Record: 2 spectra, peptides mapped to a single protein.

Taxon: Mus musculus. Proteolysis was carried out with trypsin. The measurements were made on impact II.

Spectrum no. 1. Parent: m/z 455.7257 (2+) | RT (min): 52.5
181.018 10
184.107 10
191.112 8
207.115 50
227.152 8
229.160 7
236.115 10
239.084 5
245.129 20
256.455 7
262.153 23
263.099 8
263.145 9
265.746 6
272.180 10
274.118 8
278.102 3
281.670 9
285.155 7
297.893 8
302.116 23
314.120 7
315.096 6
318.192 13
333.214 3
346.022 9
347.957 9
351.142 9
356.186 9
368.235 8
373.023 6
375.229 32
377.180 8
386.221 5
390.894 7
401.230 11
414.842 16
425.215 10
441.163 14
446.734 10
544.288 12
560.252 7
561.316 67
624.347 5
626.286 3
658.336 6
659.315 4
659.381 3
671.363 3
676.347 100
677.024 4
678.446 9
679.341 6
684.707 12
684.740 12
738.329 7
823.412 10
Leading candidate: SFDWISR 99%
Explained peaks: 676.347 [y5]; 561.316 [y4]; 207.115 [a2]; 375.229 [y3]; 262.153 [y2]; 302.116 [int DW]; 245.129 [y2-17]; 544.288 [y4-17]; 823.412 [y6]; 274.118 [int DW-28]; 658.336 [y5-18]; 659.315 [y5-17]

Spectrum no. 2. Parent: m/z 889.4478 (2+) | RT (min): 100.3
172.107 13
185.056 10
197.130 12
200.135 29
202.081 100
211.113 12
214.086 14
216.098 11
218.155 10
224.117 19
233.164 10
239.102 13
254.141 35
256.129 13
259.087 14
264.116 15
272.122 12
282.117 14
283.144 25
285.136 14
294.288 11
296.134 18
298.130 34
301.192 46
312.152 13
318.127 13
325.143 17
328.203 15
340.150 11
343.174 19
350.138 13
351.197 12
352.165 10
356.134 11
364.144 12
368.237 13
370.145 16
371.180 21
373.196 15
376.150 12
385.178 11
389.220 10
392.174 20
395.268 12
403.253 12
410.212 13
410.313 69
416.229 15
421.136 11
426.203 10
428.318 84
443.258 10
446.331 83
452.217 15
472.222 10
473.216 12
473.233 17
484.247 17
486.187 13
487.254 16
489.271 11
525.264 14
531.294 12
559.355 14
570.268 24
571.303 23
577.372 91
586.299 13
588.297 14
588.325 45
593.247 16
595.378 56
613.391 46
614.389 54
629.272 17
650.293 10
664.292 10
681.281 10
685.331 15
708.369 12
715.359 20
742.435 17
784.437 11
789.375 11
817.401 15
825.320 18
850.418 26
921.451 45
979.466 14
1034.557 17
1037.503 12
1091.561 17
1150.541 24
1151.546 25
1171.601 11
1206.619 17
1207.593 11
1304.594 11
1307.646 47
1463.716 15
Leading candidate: SNIGVTDGIAFDWINR 99%
Explained peaks: 202.081 [b2]; 1307.646 [y11]; 588.325 [y4]; 921.451 [y7]; 850.418 [y6]; 571.303 [y4-17]; 1034.557 [y8]; 1091.561 [y9]; 685.331 [y5-18]; 1463.716 [y13]; 185.056 [b2-17]

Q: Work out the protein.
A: Low-density lipoprotein receptor-related protein 2 (Lrp2, A2ARV4).